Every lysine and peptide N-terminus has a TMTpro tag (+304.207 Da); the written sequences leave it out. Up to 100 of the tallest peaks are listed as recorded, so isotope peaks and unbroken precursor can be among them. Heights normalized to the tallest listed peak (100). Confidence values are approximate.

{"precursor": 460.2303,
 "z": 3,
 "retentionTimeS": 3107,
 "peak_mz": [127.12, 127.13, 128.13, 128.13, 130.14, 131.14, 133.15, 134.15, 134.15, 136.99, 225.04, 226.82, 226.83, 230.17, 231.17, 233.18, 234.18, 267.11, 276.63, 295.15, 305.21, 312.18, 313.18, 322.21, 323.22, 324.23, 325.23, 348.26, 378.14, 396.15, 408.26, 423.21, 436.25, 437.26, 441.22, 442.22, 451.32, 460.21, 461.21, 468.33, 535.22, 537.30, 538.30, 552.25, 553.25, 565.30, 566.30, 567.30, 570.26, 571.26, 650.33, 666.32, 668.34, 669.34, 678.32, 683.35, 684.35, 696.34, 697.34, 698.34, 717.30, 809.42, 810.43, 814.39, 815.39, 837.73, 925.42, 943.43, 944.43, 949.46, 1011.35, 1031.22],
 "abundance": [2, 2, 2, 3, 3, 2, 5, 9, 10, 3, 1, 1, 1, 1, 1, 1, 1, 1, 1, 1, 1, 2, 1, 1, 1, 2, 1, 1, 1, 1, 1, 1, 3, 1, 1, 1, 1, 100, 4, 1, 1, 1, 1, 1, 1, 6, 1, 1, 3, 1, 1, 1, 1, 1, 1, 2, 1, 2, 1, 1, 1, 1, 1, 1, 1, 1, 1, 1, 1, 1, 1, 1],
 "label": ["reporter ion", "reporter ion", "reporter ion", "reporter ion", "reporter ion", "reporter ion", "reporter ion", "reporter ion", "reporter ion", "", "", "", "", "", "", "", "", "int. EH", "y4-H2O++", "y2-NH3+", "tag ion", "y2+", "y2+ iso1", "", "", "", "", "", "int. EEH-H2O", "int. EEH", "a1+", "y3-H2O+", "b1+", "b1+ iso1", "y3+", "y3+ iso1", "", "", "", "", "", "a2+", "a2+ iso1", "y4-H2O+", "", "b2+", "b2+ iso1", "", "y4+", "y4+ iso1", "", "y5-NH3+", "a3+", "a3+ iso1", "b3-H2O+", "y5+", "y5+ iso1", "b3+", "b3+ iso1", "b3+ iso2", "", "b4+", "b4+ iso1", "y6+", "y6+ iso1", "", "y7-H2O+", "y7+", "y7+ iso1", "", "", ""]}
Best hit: MEMLEEHR
Estimated probability: 99%
Modified residues: only the fixed ones; Monoisotopic mass: 1377.6705 Da; Measured neutral mass: 1377.669 Da; Stretches of unproven order: H7-R8

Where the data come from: For digestion, trypsin was used. Instrument: Orbitrap Fusion Lumos.